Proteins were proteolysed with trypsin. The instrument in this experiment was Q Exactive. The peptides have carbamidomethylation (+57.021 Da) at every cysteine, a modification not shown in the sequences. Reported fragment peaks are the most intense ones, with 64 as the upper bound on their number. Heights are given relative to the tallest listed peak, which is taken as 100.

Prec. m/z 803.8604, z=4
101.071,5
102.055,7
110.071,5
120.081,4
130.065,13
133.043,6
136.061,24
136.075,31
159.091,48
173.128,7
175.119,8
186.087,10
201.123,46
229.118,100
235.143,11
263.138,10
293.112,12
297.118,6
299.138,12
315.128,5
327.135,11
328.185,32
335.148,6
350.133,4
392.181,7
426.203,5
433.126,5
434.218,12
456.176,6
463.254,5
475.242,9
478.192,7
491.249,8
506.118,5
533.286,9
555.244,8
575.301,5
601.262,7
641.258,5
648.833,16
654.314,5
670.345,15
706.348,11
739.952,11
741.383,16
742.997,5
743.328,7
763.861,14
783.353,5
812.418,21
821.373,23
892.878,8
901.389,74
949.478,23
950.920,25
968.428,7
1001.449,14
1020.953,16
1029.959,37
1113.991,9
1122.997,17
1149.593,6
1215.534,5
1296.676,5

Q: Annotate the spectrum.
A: 175.119 (y(1)) | 335.148 (y(2)) | 434.218 (y(3)) | 533.286 (y(4)) | 670.345 (y(5)) | 741.383 (y(6)) | 812.418 (y(7)) | 949.478 (y(8)) | 475.242 (y(8) 2+) | 1149.593 (y(10)) | 575.301 (y(10) 2+) | 648.833 (y(11) 2+) | 706.348 (y(12) 2+) | 763.861 (y(13) 2+) | 821.373 (y(14) 2+) | 901.389 (y(15) 2+) | 601.262 (y(15) 3+) | 950.920 (y(16) 2+) | 1001.449 (y(17) 2+) | 1029.959 (y(18) 2+) | 1122.997 (y(19) 2+) | 1215.534 (y(21) 2+) | 229.118 (b(2)) | 328.185 (b(3)) | 491.249 (b(4)) | 654.314 (b(5)) | 783.353 (b(6)) | 968.428 (b(8)) | 892.878 (y(15)-NH3 2+) | 1020.953 (y(18)-H2O 2+) | 1113.991 (y(19)-H2O 2+) | 201.123 (a(2)) | 463.254 (a(4)) | 186.087 (int(GQ)) | 235.143 (int(VY-CO)) | 263.138 (int(VY)) | 293.112 (int(YE)) | 297.118 (int(EGQ-H2O)) | 299.138 (int(YY-CO)) | 315.128 (int(EGQ)) | 327.135 (int(YY)) | 350.133 (int(YEG)) | 392.181 (int(EVY)) | 426.203 (int(VYY)) | 456.176 (int(YYE)) | 478.192 (int(YEGQ)) | 506.118 (int(CDDD)) | 555.244 (int(EVYY)) | 101.071 (imm Q) | 102.055 (imm E) | 110.071 (imm H) | 120.081 (imm F) | 133.043 (imm C(cam)) | 136.075 (imm Y) | 159.091 (imm W)

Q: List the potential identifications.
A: VEVYYEGQWGTVCDDDFSIHAAHVVCR [secure, 99%]

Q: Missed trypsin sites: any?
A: No.

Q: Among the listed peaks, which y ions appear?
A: y1, y2, y3, y4, y5, y6, y7, y8, y10, y11, y12, y13, y14, y15, y16, y17, y18, y19 and y21.

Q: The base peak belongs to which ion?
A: The ion at m/z 229.118 is b(2), corresponding to the first 2 residues (VE), charge 1+.